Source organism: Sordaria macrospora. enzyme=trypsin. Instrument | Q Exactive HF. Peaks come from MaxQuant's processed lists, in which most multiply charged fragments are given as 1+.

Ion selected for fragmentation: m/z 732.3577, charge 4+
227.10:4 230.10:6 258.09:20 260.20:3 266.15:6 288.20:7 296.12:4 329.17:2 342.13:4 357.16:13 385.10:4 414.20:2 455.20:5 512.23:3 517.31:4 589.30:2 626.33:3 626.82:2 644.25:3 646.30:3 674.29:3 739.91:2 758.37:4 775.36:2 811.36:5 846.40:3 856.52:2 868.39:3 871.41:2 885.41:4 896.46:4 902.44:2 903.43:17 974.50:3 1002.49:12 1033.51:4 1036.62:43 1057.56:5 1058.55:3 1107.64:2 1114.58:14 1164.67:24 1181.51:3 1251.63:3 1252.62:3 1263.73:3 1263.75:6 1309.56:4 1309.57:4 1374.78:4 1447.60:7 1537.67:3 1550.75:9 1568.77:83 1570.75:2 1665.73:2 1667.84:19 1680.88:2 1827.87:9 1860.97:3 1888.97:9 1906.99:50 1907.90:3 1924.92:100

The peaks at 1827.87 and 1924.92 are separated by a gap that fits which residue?
The spacing comes out at 97.05. That corresponds to proline (P), residue mass 97.05.

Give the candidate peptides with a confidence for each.
SKEIMN[Deamidated]AAGVPC[Carbamidomethyl]VPGYHGPEQSVEQLK (95%)

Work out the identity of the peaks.
260.20 (y2 +LK); 1057.56 (y9); 1114.58 (y10 +G); 1251.63 (y11 +H); 1568.77 (y14 +PGY); 1667.84 (y15 +V); 1827.87 (y16 +C[Carbamidomethyl]); 1924.92 (y17 +P); 589.30 (b5); 775.36 (b7 +N[Deamidated]A); 846.40 (b8 +A); 903.43 (b9 +G); 1002.49 (b10 +V); 1550.75 (y14-18); 1907.90 (y17-17); 885.41 (b9-18); 974.50 (a10); 227.10 (internal-PE); 230.10 (internal-PC[Carbamidomethyl]-28); 258.09 (internal-PC[Carbamidomethyl]); 357.16 (internal-VPC[Carbamidomethyl]); 455.20 (internal-PGYH); 512.23 (internal-PGYHG); 674.29 (internal-PC[Carbamidomethyl]VPGY)

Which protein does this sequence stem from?
Uncharacterized protein (SMACR_01282, A0A8S8ZXI4), residues 167 to 193.

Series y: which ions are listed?
y2, y9, y10, y11, y14, y15, y16 and y17.